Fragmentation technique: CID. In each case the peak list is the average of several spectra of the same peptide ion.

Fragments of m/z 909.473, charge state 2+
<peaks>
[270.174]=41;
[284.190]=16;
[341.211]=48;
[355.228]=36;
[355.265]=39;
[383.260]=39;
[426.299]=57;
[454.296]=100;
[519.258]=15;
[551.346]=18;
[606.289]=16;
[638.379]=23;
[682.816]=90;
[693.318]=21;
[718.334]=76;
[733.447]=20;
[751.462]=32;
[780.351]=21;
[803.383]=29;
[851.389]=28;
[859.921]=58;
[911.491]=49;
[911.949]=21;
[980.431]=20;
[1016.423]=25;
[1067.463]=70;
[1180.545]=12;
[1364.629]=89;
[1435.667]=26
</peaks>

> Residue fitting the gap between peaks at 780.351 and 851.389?
Gap: 71.038 | Match: alanine (A) | Residue mass: 71.037

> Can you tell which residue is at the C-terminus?
R, arginine.

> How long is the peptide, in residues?
Residues: 18.

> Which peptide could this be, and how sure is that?
VLGIAPSISEASSSWTGR, 99%

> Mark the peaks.
y4 = 519.258, y5 = 606.289, y6 = 693.318, y7 = 780.351, y8 = 851.389, y9 = 980.431, y10 = 1067.463, y11 = 1180.545, y13 = 1364.629, y13++ = 682.816, y14 = 1435.667, y14++ = 718.334, y16++ = 803.383, y17++ = 859.921, b3 = 270.174, b4 = 383.260, b5 = 454.296, b6 = 551.346, b7 = 638.379, b8 = 751.462, b8-H2O = 733.447, a4 = 355.265, a5 = 426.299, int(LGI) = 284.190, int(LGIA) = 355.228

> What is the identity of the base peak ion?
That's b5 at m/z 454.296, in other words the first 5 residues (VLGIA), charge 1+.

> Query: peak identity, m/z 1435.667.
What appears at m/z 1435.667 is y14, namely the last 14 residues (APSISEASSSWTGR), charge 1+.

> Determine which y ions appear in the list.
y4, y5, y6, y7, y8, y9, y10, y11, y13, y14, y16 and y17.